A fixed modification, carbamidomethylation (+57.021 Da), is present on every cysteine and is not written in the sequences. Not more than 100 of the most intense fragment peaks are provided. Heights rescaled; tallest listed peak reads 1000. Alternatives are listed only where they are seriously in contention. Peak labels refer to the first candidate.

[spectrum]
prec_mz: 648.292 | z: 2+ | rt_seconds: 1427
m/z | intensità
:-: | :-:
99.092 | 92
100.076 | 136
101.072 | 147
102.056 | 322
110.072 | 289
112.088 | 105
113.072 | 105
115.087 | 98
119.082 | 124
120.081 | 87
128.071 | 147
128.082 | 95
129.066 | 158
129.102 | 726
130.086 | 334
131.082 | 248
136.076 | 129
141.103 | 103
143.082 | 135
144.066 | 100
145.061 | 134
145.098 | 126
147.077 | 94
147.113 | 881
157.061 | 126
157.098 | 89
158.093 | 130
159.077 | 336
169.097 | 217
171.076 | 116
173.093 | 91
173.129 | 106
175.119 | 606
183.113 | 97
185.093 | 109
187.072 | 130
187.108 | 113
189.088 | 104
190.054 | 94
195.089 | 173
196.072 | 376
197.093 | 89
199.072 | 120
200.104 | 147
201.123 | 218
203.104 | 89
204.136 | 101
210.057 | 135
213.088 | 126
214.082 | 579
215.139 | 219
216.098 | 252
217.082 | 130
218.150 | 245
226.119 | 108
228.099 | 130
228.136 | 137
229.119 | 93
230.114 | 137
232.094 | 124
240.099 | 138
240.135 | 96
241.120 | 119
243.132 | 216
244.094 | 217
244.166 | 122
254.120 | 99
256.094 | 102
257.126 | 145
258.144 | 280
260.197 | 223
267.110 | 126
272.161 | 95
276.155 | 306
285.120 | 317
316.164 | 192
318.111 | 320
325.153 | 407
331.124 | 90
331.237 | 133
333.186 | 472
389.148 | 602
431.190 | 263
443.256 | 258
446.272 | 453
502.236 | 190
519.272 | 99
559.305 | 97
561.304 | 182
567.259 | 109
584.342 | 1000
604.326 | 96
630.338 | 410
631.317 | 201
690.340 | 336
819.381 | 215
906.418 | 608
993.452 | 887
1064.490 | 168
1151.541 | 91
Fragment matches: 993.452 -> y9, 906.418 -> y8, 175.119 -> y1, 214.082 -> b3-H2O, 333.186 -> y3, 446.272 -> y4, 690.340 -> y6, 102.056 -> E immonium, 285.120 -> b4-H2O, 819.381 -> y7, 316.164 -> y3-NH3, 561.304 -> y5, 1064.490 -> y10, 145.061 -> b2, 158.093 -> y1-NH3, 232.094 -> b3, 567.259 -> y11-H2O 2+, 112.088 -> R-NH3 immonium, 272.161 -> int IGT
Peptide: GSSASSEEDIGTR
Match confidence: near certain, 99%
Elemental formula: C49H82N16O25; Calculated monoisotopic mass: 1294.5637 Da; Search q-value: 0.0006; Organism: Caenorhabditis elegans; Precursor neutral mass: 1294.569 Da; Residues the ladder does not order: G1-S2, G11-T12

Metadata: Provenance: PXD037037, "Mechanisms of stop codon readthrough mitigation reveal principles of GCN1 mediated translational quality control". Species listed for the study: Caenorhabditis elegans and Homo sapiens. The digest was prepared with trypsin. These are HCD spectra acquired on Q Exactive HF.